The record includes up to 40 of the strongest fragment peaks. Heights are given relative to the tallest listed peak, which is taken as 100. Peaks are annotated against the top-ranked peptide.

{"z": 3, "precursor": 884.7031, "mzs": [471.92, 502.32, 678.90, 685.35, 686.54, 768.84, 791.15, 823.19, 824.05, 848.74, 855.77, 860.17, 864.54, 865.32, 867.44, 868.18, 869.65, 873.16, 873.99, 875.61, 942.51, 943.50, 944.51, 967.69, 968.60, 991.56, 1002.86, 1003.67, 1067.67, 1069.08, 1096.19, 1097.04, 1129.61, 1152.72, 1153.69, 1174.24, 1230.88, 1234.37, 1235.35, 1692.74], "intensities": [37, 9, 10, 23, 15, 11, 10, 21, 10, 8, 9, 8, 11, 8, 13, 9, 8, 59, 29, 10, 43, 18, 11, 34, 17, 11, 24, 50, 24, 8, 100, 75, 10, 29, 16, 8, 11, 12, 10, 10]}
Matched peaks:
y18^2 1096.19
y7 942.51
y7^2 471.92
y15^2 967.69
y19^2 1152.72
y16^2 1002.86
y17^2 1067.67
y5 685.35
y20^3 or y13^2 823.19
y7 M+1 943.50
y20^2 1234.37
y19^3 768.84
b14^2 791.15
y11^2 678.90
b15^2 855.77
b5-NH3 502.32
b20-H2O^2 1174.24
Best match: QGYIGEAC(+57.02)QC(+57.02)ENNGEPC(+57.02)PHYIR
Certainty: very likely
Runners-up: none found
Modified residues: carbamidomethylation on C8, carbamidomethylation on C10 and carbamidomethylation on C17; Chemical formula: C109H162N34O38S3; Monoisotopic mass: 2651.0951 Da; Precursor mass error: -2.9 ppm; Intensity explained: 50%; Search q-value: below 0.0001; From protein: Deleted in malignant brain tumors 1 protein (A0A8W8NNA0); Species: Magallana gigas; Measured neutral mass: 2651.087 Da; Residues the ladder does not order: Q1-G2, C8-E11, N12-G14, P16-C17, P18-R22

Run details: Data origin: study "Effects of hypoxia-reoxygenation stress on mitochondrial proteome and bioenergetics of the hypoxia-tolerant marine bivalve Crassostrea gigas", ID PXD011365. The sample originates from Magallana gigas. Experimental condition: material: gill mitochondria; extract: phosphoprotein-enriched mitochondrial proteins. For digestion, trypsin was used. The fragment scans are low resolution (about ±0.5 m/z).